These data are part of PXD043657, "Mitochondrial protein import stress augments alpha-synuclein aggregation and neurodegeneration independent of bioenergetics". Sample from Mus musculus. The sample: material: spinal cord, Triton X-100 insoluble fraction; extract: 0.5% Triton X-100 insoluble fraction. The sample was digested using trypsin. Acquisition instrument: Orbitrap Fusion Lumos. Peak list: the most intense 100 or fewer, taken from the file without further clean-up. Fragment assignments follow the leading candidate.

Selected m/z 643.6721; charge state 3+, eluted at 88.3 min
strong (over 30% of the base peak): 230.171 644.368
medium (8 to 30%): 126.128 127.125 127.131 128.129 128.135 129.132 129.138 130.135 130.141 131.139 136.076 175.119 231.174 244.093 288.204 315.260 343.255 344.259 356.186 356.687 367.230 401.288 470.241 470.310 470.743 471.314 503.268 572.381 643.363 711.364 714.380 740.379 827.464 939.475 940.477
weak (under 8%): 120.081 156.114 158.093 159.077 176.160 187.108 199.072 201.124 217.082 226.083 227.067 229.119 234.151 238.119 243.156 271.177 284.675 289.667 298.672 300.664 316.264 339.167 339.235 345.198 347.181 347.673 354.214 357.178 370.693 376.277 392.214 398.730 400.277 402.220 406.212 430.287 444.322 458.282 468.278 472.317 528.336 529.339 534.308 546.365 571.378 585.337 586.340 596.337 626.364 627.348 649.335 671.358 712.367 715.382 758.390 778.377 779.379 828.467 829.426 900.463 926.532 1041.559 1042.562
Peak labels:
- whole tag, 230.171
- y1, 175.119
- b4^2+, 356.186
- reporter, 128.135
- b4, 711.364
- reporter, 131.139
- reporter, 127.131
- reporter, 130.141
- reporter, 129.132
- b6, 939.475
- reporter, 130.135
- y6-CH4SO, 714.380
- reporter, 129.138
- reporter, 128.129
- y2, 288.204
- reporter, 127.125
- b6^2+, 470.241
- y4-CH4SO, 470.310
- whole tag iso1, 231.174
- b1, 367.230
- reporter, 126.128
- y7-CH4SO, 827.464
- b4^2+ iso1, 356.687
- b6^2+ iso1, 470.743
- b6 iso1, 940.477
- y2-NH3, 271.177
- y5-CH4SO, 585.337
- y6-CH4SO iso1, 715.382
- int(QDI), 357.178
- b4 iso1, 712.367
- y7-CH4SO iso1, 828.467
- b2, 468.278
- y1-NH3, 158.093
- b4-H2O^2+, 347.181
- y6, 778.377
- b3, 596.337
- y9-CH4SO, 1041.559
- y9-CH4SO iso1, 1042.562
- b3^2+, 298.672
- b3-H2O^2+, 289.667
- y5, 649.335
- b4-NH3^2+, 347.673
- y5-CH4SO iso1, 586.340
- y6 iso1, 779.379
- y8-CH4SO, 926.532
- y4, 534.308
- a1, 339.235
Assignment: (+229.16)-HTQDIDVIEDVM(+15.99)LR [confident, 99%]
Theoretical neutral mass: 1927.9876 Da
Error: +3.5 ppm
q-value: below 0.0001
Protein match: Endonuclease domain-containing 1 protein (Endod1, Q8C522)
Organism: Mus musculus